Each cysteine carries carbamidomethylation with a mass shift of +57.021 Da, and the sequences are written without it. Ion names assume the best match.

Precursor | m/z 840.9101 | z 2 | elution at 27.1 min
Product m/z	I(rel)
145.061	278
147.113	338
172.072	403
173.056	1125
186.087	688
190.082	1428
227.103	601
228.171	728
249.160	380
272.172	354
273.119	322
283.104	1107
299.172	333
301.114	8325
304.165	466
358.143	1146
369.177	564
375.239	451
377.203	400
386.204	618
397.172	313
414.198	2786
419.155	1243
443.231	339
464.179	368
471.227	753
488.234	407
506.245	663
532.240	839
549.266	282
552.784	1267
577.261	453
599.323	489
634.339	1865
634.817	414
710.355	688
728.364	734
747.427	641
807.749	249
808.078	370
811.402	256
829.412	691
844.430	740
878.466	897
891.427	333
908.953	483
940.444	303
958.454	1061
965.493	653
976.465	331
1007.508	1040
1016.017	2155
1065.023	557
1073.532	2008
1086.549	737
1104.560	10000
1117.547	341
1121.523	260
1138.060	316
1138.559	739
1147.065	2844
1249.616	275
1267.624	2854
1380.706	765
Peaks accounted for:
y1 147.113
y3 377.203
y4 506.245
y5 634.339
y6 747.427
y7 878.466
y8 1007.508
y9 1104.560
y9 2+ 552.784
y10 1267.624
y11 1380.706
b2 173.056
b3 301.114
b4 414.198
b5 577.261
y4-H2O 488.234
y9-H2O 1086.549
y10-H2O 1249.616
b3-H2O 283.104
b4-NH3 397.172
a2 145.061
a3 273.119
a4 386.204
a5 549.266
int. GQ 186.087
int. PE 227.103
int. GQL 299.172
int. PEM 358.143
int. PEMI 471.227
int. PEMIK 599.323
int. PEMIKE 728.364
Best candidate: DGQLYPEMIKETEK
Estimated confidence: secure
Other possibilities: none
Chemical formula: C73H117N17O26S | Monoisotopic mass: 1679.8076 Da | Precursor mass error: -1.2 ppm | Intensity explained: 65% | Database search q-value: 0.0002 | Taxon: Arabidopsis thaliana

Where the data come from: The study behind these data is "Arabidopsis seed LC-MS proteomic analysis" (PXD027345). The sample was taken from Arabidopsis thaliana. Cleaved with trypsin. Run on Q Exactive HF, fragmented with HCD.